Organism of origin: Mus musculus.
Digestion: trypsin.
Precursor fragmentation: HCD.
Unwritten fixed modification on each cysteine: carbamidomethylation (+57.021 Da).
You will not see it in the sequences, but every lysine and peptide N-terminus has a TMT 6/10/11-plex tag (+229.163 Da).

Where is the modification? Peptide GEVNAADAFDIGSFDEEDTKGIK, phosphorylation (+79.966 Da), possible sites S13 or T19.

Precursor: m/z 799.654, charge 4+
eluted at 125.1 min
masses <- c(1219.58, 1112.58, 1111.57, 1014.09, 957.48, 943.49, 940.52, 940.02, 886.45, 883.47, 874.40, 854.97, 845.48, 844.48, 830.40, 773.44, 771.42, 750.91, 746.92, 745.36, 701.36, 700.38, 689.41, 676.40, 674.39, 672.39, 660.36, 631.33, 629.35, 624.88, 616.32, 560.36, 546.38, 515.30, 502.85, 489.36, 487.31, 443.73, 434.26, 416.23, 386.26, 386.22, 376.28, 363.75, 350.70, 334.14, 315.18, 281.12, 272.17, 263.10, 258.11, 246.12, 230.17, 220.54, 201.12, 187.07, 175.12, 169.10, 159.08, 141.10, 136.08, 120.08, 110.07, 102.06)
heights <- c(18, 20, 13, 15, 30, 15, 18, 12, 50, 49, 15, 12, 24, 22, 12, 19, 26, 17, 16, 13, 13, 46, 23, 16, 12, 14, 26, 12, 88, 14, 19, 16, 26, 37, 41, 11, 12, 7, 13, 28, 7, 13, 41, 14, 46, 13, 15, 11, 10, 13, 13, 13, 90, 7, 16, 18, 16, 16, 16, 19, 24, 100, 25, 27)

Modification site S13, peptide GEVNAADAFDIGS(ph)FDEEDTKGIK. Ion evidence (y5++ at 502.85, y8++ at 689.41 and y9++ at 746.92) fits S13, not T19.

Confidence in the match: confident
Explained peaks: 376.28 (y1+); 489.36 (y2+); 546.38 (y3+); 502.85 (y5++); 560.36 (y6++); 624.88 (y7++); 689.41 (y8++); 746.92 (y9++); 416.23 (b2+); 515.30 (b3+); 629.35 (b4+); 700.38 (b5+); 771.42 (b6+); 886.45 (b7+); 957.48 (b8+); 1219.58 (b10+); 854.97 (y11-H3PO4++); 883.47 (y12-H3PO4++); 940.02 (y13-H3PO4++); 487.31 (a3+); 672.39 (a5+); 159.08 (internal-AD-CO); 187.07 (internal-AD); 258.11 (internal-AAD); 263.10 (internal-FD); 334.14 (internal-DAF); 102.06 (imm. E); 120.08 (imm. F); 230.17 (cleaved tag); 940.52 (y13-H3PO4++ isotope)